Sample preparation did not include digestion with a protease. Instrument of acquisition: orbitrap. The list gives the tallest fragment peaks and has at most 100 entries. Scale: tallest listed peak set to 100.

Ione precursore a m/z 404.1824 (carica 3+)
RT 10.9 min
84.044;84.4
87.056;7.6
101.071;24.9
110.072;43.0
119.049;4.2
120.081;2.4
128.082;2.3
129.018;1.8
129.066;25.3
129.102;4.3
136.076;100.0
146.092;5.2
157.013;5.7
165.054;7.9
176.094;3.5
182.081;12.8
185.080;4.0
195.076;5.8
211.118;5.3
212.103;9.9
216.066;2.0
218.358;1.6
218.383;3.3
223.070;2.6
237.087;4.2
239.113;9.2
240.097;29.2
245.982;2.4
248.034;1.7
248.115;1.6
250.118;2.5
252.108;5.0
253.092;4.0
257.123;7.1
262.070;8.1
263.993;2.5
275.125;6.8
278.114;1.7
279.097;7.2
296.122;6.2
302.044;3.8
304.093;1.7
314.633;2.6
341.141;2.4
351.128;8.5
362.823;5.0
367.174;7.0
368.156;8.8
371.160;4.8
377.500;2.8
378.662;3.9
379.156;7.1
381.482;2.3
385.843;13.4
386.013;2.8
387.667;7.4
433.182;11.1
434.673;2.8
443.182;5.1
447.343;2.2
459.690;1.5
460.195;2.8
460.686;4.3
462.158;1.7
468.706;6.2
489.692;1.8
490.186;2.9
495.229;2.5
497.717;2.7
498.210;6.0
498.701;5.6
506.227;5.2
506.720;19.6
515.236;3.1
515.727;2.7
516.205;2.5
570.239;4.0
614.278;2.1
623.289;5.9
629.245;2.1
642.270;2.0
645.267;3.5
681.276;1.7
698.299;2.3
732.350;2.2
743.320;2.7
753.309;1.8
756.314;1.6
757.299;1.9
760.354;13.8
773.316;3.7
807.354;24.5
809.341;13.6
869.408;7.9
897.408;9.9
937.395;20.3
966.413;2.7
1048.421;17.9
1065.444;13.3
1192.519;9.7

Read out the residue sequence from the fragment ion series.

From precursor m/z 404.1824 and charge 3+, the neutral mass comes to 1209.525 Da.

y ions: C-terminus first, starting mass water plus a proton (19.018):
y1 182.081: +163.063 = Y
y2 296.122: +114.041 = N
y3 433.182: +137.060 = H
y4 570.239: +137.057 = H
y5 698.299: +128.060 = Q
What remains between the final y ion and the whole peptide (MH+)? 512.23 = a gap of unknown composition

Partial sequence: [512.23 Da]QHHNY.

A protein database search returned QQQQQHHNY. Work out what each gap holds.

QQQQ accounts for the 512.23 gap (calc. 512.234).
Its calculated mass is 1209.528 Da, and the precursor gives 1209.525.

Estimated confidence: confident
Ion assignments:
182.08,y1
296.12,y2
433.18,y3
570.24,y4
698.30,y5
257.12,b2
515.24,b8++
278.11,y2-H2O
279.10,y2-NH3
681.28,y5-NH3
341.14,y5-NH3++
809.34,y6-NH3
937.40,y7-NH3
1065.44,y8-NH3
239.11,b2-H2O
240.10,b2-NH3
367.17,b3-H2O
368.16,b3-NH3
495.23,b4-H2O
623.29,b5-H2O
760.35,b6-H2O
897.41,b7-H2O
506.23,b8-H2O++
506.72,b8-NH3++
101.07,a1
252.11,internal HN
275.13,internal HH
84.04,immonium Q-NH3
87.06,immonium N
110.07,immonium H
136.08,immonium Y